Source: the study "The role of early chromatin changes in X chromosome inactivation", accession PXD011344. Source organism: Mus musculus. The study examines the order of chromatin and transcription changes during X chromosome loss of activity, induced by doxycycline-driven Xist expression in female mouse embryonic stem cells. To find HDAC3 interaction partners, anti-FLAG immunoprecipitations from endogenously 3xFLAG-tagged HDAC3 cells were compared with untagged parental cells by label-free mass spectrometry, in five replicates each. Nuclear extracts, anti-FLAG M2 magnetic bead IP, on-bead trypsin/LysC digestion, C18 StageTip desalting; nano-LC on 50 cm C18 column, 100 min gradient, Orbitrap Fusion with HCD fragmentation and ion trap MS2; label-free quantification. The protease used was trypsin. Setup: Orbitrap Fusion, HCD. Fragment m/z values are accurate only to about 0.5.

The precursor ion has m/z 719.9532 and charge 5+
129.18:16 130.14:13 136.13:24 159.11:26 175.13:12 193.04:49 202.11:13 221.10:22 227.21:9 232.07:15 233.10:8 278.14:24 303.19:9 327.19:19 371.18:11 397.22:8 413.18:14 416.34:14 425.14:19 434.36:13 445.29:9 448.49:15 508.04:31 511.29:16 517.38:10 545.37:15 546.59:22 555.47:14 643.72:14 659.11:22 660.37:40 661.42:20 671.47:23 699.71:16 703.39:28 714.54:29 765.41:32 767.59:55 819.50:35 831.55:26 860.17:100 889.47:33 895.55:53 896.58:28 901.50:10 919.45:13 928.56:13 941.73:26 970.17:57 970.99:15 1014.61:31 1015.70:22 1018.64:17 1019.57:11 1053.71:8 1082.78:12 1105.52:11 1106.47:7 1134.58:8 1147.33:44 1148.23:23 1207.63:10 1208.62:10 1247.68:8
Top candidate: KKPEIEGLPSEGDQEERLGAEPTSETQDELQR 0.90
Precursor error: +0.3 ppm
Bond coverage: 14 of 31
Protein match: Nuclear valosin-containing protein-like (Nvl, Q9DBY8)
Protein's organism: Mus musculus
Measured neutral mass: 3594.730 Da
Stretches of unproven order: P3-L8, P9-E11, G12-E15, E16-A20, P22-T23, T26-Q27
Identified fragments:
129.18 16 b2^2+
130.14 13 ?
136.13 24 ?
159.11 26 ?
175.13 12 y1
193.04 49 ?
202.11 13 ?
221.10 22 ?
227.21 9 ?
232.07 15 ?
233.10 8 ?
278.14 24 ?
303.19 9 y2
327.19 19 ?
371.18 11 ?
397.22 8 ?
413.18 14 ?
416.34 14 y3
425.14 19 ?
434.36 13 ?
445.29 9 y7^2+
448.49 15 b8^2+
508.04 31 ?
511.29 16 ?
517.38 10 ?
545.37 15 y4
546.59 22 ?
555.47 14 ?
643.72 14 ?
659.11 22 ?
660.37 40 y5
661.42 20 y5 iso1
671.47 23 ?
699.71 16 ?
703.39 28 ?
714.54 29 ?
765.41 32 b21^3+ or b7-NH3
767.59 55 ?
819.50 35 b15^2+
831.55 26 ?
860.17 100 b24^3+
889.47 33 y7
895.55 53 b8
896.58 28 b8 iso1
901.50 10 y24^3+
919.45 13 ?
928.56 13 ?
941.73 26 ?
970.17 57 ?
970.99 15 ?
1014.61 31 ?
1015.70 22 ?
1018.64 17 y8 or b18^2+
1019.57 11 ?
1053.71 8 ?
1082.78 12 b20^2+
1105.52 11 y9
1106.47 7 y9 iso1
1134.58 8 ?
1147.33 44 b21^2+
1148.23 23 ?
1207.63 10 ?
1208.62 10 b11
1247.68 8 b12-H2O